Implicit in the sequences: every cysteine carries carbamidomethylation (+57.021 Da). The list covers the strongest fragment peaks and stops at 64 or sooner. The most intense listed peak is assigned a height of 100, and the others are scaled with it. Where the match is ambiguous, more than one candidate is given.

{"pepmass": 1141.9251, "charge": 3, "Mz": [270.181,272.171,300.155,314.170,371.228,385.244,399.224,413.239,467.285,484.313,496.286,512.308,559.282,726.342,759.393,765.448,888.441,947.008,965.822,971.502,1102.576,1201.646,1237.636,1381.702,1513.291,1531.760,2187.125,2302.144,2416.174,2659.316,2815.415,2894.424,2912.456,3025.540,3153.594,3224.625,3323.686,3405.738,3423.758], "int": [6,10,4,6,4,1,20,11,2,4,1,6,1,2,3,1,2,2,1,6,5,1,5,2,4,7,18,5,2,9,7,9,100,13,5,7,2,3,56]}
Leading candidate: VVAELPGVNKDDLRLSADENSVTIESLTGEPR - 90%
Modified residues: none | Formula: C145H243N41O54 | Precursor error: +0.2 ppm | Explained intensity: 90% | Bonds covered: 14 of 31 | Source protein: Heat shock protein Hsp20 (hsp20-4, A0A060HNB5) | Taxon: Nitrososphaera viennensis | Order not shown by the fragments: V1-A3, G7-V8, N9-D11, L13-D18, E19-S21, T23-I24, S26-L27, T28-E30, P31-R32
Marked peaks: 2912.456 is y27, 3423.758 is p, 399.224 is b4, 2187.125 is y20, 3025.540 is y28, 413.239 is internal VAEL, 272.171 is y2, 2659.316 is y24, 2894.424 is y27-H2O, 2815.415 is y26, 1531.760 is y14, 270.181 is b3, 512.308 is b5, 314.170 is internal AEL, 1237.636 is b12, 2302.144 is y21, 1102.576 is y10, 371.228 is a4, 300.155 is internal VAE, 484.313 is a5, 759.393 is y7, 888.441 is y8, 947.008 is b18++, 765.448 is b8, 496.286 is internal PGVNK, 1201.646 is y11, 559.282 is y5

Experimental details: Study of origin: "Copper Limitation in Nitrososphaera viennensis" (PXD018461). The sample under study is from Nitrososphaera viennensis EN76. The sample: strain: EN76; material: cells; treatment: copper limitation (TETA chelator); time: 13 days; extract: TRIzol protein extract. The protease here was trypsin. Spectra were acquired on Q Exactive Plus. Note that fragments of known charge are reported as if singly charged.